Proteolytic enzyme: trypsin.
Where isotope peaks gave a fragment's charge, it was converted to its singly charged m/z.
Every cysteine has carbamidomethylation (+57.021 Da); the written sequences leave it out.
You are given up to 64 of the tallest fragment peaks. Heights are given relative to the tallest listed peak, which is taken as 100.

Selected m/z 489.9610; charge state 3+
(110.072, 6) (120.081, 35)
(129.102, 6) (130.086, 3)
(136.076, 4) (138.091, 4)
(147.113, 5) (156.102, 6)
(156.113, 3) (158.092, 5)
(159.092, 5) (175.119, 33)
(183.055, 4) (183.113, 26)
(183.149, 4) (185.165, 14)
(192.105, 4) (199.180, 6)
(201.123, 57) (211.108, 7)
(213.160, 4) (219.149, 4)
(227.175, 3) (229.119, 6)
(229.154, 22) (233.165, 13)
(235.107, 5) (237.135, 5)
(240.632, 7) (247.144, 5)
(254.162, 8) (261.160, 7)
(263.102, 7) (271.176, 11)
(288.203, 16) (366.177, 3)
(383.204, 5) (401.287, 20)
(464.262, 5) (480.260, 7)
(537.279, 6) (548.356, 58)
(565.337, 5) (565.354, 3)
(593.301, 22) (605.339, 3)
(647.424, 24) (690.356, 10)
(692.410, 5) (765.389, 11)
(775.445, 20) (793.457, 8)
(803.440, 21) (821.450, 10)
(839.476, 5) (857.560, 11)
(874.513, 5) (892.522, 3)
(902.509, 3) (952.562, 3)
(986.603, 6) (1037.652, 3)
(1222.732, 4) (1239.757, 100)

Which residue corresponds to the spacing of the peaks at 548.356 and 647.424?
That is a gap of 99.068, so it matches valine (V) (residue mass 99.068).

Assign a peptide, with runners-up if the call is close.
EVPREPLVFIIR (very strong, 99%)

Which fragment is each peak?
175.12 (y1), 288.20 (y2), 401.29 (y3), 548.36 (y4), 647.42 (y5), 857.56 (y7), 986.60 (y8), 1239.76 (y10), 229.12 (b2), 821.45 (b7), 158.09 (y1-NH3), 271.18 (y2-NH3), 1222.73 (y10-NH3), 211.11 (b2-H2O), 464.26 (b4-H2O), 593.30 (b5-H2O), 690.36 (b6-H2O), 803.44 (b7-H2O), 902.51 (b8-H2O), 201.12 (a2), 793.46 (a7), 185.17 (internal LV-CO), 199.18 (internal II-CO), 213.16 (internal LV), 219.15 (internal VF-CO), 227.18 (internal II), 233.17 (internal FI-CO), 247.14 (internal VF), 254.16 (internal PR), 261.16 (internal FI), 383.20 (internal PRE), 480.26 (internal PREP), 692.41 (internal PREPLV), 120.08 (imm(F))

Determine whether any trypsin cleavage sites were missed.
The count is 1, after R4.

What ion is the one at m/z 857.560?
m/z 857.560 corresponds to y7, i.e. the last 7 residues (PLVFIIR), charge 1+.

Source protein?
Pescadillo homolog (SFRICE_015315, A0A2H1VIK2, Spodoptera frugiperda), residues 336 to 347 (not unique: other genes encoding it, 2).

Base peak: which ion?
Ion y10 is the peak at m/z 1239.757: the last 10 residues (PREPLVFIIR), charge 1+.